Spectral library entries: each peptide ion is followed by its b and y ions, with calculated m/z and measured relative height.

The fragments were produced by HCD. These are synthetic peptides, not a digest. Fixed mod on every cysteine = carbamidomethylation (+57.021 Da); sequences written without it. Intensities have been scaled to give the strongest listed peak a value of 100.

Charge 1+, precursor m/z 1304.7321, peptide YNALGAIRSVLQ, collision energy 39
1158.663[15.0] = b11;
1141.669[5.0] = y11;
1045.579[9.0] = b10;
1027.626[5.0] = y10;
956.589[5.0] = y9;
946.510[13.0] = b9;
859.478[24.0] = b8;
843.505[6.0] = y8;
786.483[5.0] = y7;
715.446[6.0] = y6;
703.377[5.0] = b7;
602.362[7.0] = y5;
590.293[28.0] = b6;
519.256[13.0] = b5;
462.235[7.0] = b4;
349.151[100.0] = b3;
278.114[97.0] = b2;
260.160[15.0] = y2;
147.076[12.0] = y1

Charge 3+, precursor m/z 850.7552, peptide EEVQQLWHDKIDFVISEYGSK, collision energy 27
1500.758[7.1] = y13;
1385.731[3.5] = y12;
1293.622[7.1] = b10;
1257.636[30.6] = y11;
1202.576[8.2] = b20^2;
1165.527[7.1] = b9;
1144.552[71.8] = y10;
1097.052[32.9] = y18^2;
1050.500[7.1] = b8;
1033.023[43.5] = y17^2;
1029.525[50.6] = y9;
984.497[2.4] = b16^2;
968.994[37.6] = y16^2;
940.981[2.4] = b15^2;
913.441[30.6] = b7;
912.452[52.9] = y15^2;
884.439[15.3] = b14^2;
882.457[49.4] = y8;
834.904[14.1] = b13^2;
819.412[47.1] = y14^2;
783.388[100.0] = y7;
761.370[43.5] = b12^2;
750.883[16.5] = y13^2;
727.362[14.1] = b6;
703.857[27.1] = b11^2;
693.369[9.4] = y12^2;
670.304[71.8] = y6;
647.315[10.6] = b10^2;
629.322[8.2] = y11^2;
614.278[9.4] = b5;
583.272[14.1] = y5;
486.219[5.9] = b4;
454.230[34.1] = y4;
358.161[18.8] = b3;
291.166[17.7] = y3;
259.092[65.9] = b2;
234.145[8.2] = y2;
147.113[10.6] = y1

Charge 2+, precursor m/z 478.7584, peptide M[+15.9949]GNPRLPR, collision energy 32
782.398[14.3] = b7;
685.345[16.1] = b6;
638.410[10.7] = y5;
572.261[12.5] = b5;
405.241[28.6] = y7^2;
385.256[30.3] = y3;
376.730[10.7] = y6^2;
319.708[50.0] = y5^2;
319.107[30.3] = b3;
272.172[50.0] = y2;
205.064[35.7] = b2;
175.119[100.0] = y1

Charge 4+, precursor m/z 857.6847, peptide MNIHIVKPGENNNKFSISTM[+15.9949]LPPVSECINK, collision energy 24
1193.106[18.4] = b21^2;
1156.603[6.1] = y10;
1136.564[6.1] = b20^2;
1063.047[2.0] = b19^2;
1043.519[81.6] = y9;
946.466[24.5] = y8;
849.413[8.2] = y7;
828.091[2.0] = b22^3;
795.740[20.4] = b21^3;
758.045[10.2] = b20^3;
750.345[6.1] = y6;
746.363[8.2] = y13^2;
731.367[4.1] = b13^2;
708.386[6.1] = b6;
609.318[6.1] = b5;
578.805[4.1] = y10^2;
522.263[100.0] = y9^2;
496.234[4.1] = b4;
473.737[2.0] = y8^2;
261.156[2.0] = y2;
246.091[4.1] = b2

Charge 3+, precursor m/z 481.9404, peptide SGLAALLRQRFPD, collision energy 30
678.891[29.0] = y12^2;
650.380[29.0] = y11^2;
593.838[100.0] = y10^2;
558.320[31.0] = y9^2;
522.801[6.0] = y8^2;
466.259[2.0] = y7^2;
258.145[6.0] = b3;
231.098[4.0] = y2;
145.061[5.0] = b2

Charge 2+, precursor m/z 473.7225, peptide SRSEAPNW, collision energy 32
742.348[76.0] = b7;
628.305[2.0] = b6;
531.252[100.0] = b5;
460.215[43.0] = b4;
416.193[8.0] = y3;
331.172[4.0] = b3;
319.140[4.0] = y2;
314.656[6.0] = b6^2;
244.140[4.0] = b2;
205.097[26.0] = y1

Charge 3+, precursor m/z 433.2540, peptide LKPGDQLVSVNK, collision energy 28
959.516[4.0] = y9;
902.494[2.0] = y8;
787.467[1.0] = y7;
752.430[15.0] = b7;
659.409[13.0] = y6;
639.346[23.0] = b6;
592.835[12.0] = y11^2;
546.325[68.0] = y5;
528.788[63.0] = y10^2;
447.256[100.0] = y4;
376.719[3.0] = b7^2;
360.224[15.0] = y3;
330.208[1.0] = y6^2;
320.177[9.0] = b6^2;
273.666[9.0] = y5^2;
261.156[46.0] = y2;
256.147[1.0] = b5^2;
242.186[27.0] = b2;
224.132[3.0] = y4^2;
147.113[9.0] = y1

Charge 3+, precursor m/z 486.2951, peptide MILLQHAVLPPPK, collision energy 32
1099.662[1.0] = y10;
1019.607[2.0] = b9;
986.578[6.0] = y9;
906.523[2.0] = b8;
858.520[21.0] = y8;
807.455[2.0] = b7;
721.461[18.0] = y7;
663.419[20.0] = y12^2;
650.424[9.0] = y6;
606.877[55.0] = y11^2;
551.355[12.0] = y5;
550.335[21.0] = y10^2;
510.307[2.0] = b9^2;
493.793[8.0] = y9^2;
471.300[1.0] = b4;
453.765[1.0] = b8^2;
438.271[100.0] = y4;
429.763[29.0] = y8^2;
358.216[6.0] = b3;
341.218[40.0] = y3;
245.132[29.0] = b2;
244.166[22.0] = y2;
219.639[1.0] = y4^2;
171.113[24.0] = y3^2;
147.113[7.0] = y1

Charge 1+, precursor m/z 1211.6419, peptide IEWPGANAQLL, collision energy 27
1080.547[15.0] = b10;
969.515[46.0] = y9;
967.463[13.0] = b9;
839.405[12.0] = b8;
783.436[100.0] = y8;
768.367[7.0] = b7;
654.325[9.0] = b6;
429.213[4.0] = b3

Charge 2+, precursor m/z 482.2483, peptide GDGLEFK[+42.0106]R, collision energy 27
791.441[16.0] = y6;
734.420[6.0] = y5;
621.336[100.0] = y4;
492.293[49.0] = y3;
472.204[2.0] = b5;
396.224[3.0] = y6^2;
367.713[4.0] = y5^2;
345.224[9.0] = y2;
343.161[5.0] = b4;
311.171[2.0] = y4^2;
230.077[16.0] = b3;
175.119[8.0] = y1;
173.056[9.0] = b2